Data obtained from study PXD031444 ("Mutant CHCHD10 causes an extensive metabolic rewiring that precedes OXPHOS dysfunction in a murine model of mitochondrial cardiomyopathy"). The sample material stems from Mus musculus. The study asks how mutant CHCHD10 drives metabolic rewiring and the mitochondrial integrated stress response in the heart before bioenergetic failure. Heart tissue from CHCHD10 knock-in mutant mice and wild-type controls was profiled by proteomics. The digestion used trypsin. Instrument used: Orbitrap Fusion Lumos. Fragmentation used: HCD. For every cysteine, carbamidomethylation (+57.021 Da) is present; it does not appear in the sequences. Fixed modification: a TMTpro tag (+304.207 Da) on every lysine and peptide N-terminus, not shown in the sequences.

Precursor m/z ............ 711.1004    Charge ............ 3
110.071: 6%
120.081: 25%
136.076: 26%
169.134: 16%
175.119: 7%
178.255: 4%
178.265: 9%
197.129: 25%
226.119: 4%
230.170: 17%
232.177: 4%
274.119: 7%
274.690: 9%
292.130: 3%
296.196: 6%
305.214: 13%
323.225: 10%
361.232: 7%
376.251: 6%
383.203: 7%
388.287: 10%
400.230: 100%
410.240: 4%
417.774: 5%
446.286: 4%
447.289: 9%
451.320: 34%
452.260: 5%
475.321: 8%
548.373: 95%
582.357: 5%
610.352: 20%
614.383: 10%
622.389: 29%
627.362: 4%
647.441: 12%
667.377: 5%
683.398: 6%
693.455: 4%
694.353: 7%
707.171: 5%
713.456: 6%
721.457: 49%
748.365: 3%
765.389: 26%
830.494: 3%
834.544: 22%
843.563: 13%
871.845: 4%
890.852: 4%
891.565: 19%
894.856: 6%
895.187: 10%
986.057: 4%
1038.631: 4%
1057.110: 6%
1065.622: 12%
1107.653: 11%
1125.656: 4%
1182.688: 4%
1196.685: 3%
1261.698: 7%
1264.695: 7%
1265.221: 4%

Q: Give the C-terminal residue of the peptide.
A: Lysine, symbol K.

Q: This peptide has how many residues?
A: 14 residues.

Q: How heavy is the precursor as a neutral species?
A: 2130.279 Da, found by subtracting 1.00728 from the m/z and multiplying the difference by 3.

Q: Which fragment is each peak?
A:
451.320  y1 +K
548.373  y2 +P
274.690  y2 2+
647.441  y3 +V
843.563  y5 +PV
475.321  b2 +GI
622.389  b3 +F
721.457  b4 +V
834.544  b5 +I
891.565  b6 +G
1038.631  b7 +F
1125.656  b8 +S
1107.653  b8-H2O
169.134  int(PV-CO)
197.129  int(PV)
274.119  int(GFS-H2O)
292.130  int(GFS)
296.196  int(PVV)
120.081  imm(F)
136.076  imm(Y)
305.214  intact tag

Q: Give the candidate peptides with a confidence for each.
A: GIFVIGFSYPVVPK - firm

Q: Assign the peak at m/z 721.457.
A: m/z 721.457 is identified as b4, representing the first 4 residues (GIFV), charge 1+.

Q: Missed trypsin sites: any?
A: The peptide contains none.

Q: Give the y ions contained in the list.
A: y1, y2, y3 and y5.

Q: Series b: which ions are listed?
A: b2, b3, b4, b5, b6, b7 and b8.